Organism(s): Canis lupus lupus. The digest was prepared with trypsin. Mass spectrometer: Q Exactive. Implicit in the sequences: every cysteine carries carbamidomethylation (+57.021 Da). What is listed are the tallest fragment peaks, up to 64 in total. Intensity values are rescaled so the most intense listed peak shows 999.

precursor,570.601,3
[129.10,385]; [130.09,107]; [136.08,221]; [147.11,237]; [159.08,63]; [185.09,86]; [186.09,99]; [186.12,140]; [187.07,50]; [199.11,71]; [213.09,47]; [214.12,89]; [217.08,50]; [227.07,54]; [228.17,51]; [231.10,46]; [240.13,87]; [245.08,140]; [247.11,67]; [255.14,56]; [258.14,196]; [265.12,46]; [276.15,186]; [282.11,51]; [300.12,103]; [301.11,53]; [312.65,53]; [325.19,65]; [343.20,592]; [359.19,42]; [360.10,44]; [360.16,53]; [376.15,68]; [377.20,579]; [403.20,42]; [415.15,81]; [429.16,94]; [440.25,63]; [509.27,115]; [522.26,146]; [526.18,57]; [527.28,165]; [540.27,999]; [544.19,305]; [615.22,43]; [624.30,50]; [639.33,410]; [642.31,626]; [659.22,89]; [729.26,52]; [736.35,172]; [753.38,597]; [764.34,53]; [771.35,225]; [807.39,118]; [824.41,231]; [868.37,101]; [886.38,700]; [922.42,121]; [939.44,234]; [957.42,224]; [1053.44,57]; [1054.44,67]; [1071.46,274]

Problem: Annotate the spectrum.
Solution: y1-H2O = 129.10, y1-NH3 = 130.09, imm. Y = 136.08, y1 = 147.11, int(DA-CO) = 159.08, int(PS) = 185.09, int(AN) = 186.09, int(NV-CO) = 186.12, int(DA) = 187.07, int(DP) = 213.09, int(NV) = 214.12, int(DE-CO) = 217.08, int(DE-H2O) = 227.07, b2 = 228.17, int(TE) = 231.10, int(DE) = 245.08, int(YT-H2O) = 247.11, b5-H2O^2 = 255.14, y2-H2O = 258.14, int(YT) = 265.12, y2 = 276.15, int(DPS-H2O) = 282.11, int(DPS) = 300.12, int(DAN) = 301.11, b6-H2O^2 = 312.65, b3-H2O = 325.19, b3 = 343.20, y3-H2O = 359.19, int(DED) = 360.10, y3 = 377.20, int(DPSD) = 415.15, b4 = 440.25, b5-H2O = 509.27, y4-H2O = 522.26, b5 = 527.28, y4 = 540.27, int(PSDED) = 544.19, int(PSDEDA) = 615.22, b6-H2O = 624.30, y5 = 639.33, b6 = 642.31, y6-NH3 = 736.35, y6 = 753.38, b7 = 771.35, y7-NH3 = 807.39, y7 = 824.41, b8-H2O = 868.37, b8 = 886.38, y8-NH3 = 922.42, y8 = 939.44, b9 = 957.42, b10-H2O = 1053.44, b10-NH3 = 1054.44, b10 = 1071.46

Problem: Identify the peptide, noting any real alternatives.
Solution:
1. KVDPSDEDANVYTEK [high]

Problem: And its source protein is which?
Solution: Carboxypeptidase Q (CPQ, A0A8I3NSJ7), residues 119 to 133; it is shared, with other genes numbering 4.

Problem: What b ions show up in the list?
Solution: b2, b3, b4, b5, b6, b7, b8, b9 and b10.

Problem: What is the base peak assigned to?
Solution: The peak at m/z 540.27 belongs to y4, i.e. the last 4 residues (YTEK), charge 1+.

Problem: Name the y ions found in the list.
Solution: y1, y2, y3, y4, y5, y6, y7 and y8.